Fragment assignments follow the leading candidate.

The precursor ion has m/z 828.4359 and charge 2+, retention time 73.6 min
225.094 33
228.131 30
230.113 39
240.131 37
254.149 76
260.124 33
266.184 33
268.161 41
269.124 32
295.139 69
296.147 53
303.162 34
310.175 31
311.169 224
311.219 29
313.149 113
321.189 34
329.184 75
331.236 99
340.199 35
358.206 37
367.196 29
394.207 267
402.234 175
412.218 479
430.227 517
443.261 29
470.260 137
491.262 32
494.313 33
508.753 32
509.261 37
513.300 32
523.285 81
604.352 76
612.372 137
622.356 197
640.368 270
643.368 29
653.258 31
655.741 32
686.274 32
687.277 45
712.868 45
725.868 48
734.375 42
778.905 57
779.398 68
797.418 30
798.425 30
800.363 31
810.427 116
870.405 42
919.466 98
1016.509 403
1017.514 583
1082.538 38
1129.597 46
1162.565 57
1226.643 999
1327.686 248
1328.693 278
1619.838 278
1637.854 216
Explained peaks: y3 331.236, y7 919.466, y8 1016.509, y8^2 508.753, y9 1129.597, y10 1226.643, y11 1327.686, y14^2 778.905, b3 228.131, b4 329.184, b5 430.227, b7 640.368, b11 1162.565, y13-18^2 734.375, b4-18 311.169, b5-18 412.218, b7-18 622.356, a5 402.234, a7 612.372, int(AGT) 230.113, int(GTT) 260.124, y11 M+1 1328.693
Candidate sequences:
#1 VAGTTPIPYDFYLAK (confidence 0.99)
Elemental formula: C80H118N16O22 | Calculated mass: 1654.8607 Da | Cleavages seen: 9 of 14 | Peptide ends: one end was not made by the enzyme | Stretches of unproven order: A2-G3, Y9-F11, L13-K15

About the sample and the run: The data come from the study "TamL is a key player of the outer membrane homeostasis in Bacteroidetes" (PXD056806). Sample from Flavobacterium johnsoniae. For digestion, trypsin was used. Instrument = timsTOF Pro.